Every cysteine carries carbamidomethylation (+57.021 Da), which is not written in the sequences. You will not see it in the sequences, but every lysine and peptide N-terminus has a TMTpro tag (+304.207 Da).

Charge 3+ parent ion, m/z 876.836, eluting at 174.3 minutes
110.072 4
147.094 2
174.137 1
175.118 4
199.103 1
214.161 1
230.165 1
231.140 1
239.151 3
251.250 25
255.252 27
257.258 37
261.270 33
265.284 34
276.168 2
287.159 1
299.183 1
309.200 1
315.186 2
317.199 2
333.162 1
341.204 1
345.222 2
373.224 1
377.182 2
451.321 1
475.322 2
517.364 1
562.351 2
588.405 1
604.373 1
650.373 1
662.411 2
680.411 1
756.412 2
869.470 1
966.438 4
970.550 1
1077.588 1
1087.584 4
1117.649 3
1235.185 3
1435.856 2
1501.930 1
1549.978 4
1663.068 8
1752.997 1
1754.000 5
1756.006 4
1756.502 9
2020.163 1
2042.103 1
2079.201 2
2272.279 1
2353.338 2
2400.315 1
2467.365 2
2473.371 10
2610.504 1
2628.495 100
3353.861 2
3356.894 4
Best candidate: AVITSLLDKIPEMFADTR (prob. 90%)
Mods: only the fixed ones
Formula: C106[13C]14H200N24[15N]4O34S
Share of listed intensity explained: 34%
Backbone bonds with an ion: 7 of 17
Peak annotations:
- precursor, 2628.495
- b10, 1663.068
- b9, 1549.978
- y1, 175.118
- y8, 966.438
- b16, 2353.338
- y10^2, 756.412
- y2, 276.168
- b2, 475.322
- b3, 588.405
- y16^2, 1077.588

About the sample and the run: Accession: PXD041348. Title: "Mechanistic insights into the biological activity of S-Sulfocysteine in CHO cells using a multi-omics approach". Sample species: Cricetulus griseus. Proteins were cut into peptides with trypsin. Acquisition instrument: timsTOF Pro.